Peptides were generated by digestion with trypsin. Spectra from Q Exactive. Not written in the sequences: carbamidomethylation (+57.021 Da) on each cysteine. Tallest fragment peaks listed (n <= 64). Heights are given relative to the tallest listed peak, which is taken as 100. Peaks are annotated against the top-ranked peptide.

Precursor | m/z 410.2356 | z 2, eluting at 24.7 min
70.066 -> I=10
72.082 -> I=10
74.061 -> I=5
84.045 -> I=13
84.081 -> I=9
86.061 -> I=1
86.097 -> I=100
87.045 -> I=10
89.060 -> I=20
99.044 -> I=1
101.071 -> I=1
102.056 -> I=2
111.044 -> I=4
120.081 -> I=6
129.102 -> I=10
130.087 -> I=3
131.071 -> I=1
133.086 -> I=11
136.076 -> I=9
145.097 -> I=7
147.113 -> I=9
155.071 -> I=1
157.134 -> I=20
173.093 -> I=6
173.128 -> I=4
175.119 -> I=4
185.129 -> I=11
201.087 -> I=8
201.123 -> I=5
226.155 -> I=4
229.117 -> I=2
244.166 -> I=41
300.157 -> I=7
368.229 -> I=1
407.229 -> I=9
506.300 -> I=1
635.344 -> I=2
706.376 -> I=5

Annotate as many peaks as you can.
- 147.113: y1 +K
- 244.166: y2 +P
- 407.229: y3 +Y
- 506.300: y4 +V
- 635.344: y5 +E
- 706.376: y6 +A
- 185.129: b2 +LA
- 129.102: y1-H2O
- 130.087: y1-NH3
- 226.155: y2-H2O
- 157.134: a2
- 173.093: int(AE-CO)
- 201.087: int(AE)
- 201.123: int(EV-CO)
- 229.117: int(EV)
- 300.157: int(AEV)
- 70.066: immonium P
- 72.082: immonium V
- 84.045: immonium E-H2O
- 84.081: immonium K-NH3
- 86.097: immonium L/I
- 102.056: immonium E
- 136.076: immonium Y

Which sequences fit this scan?
#1 LAEVYPK (prob. 0.99)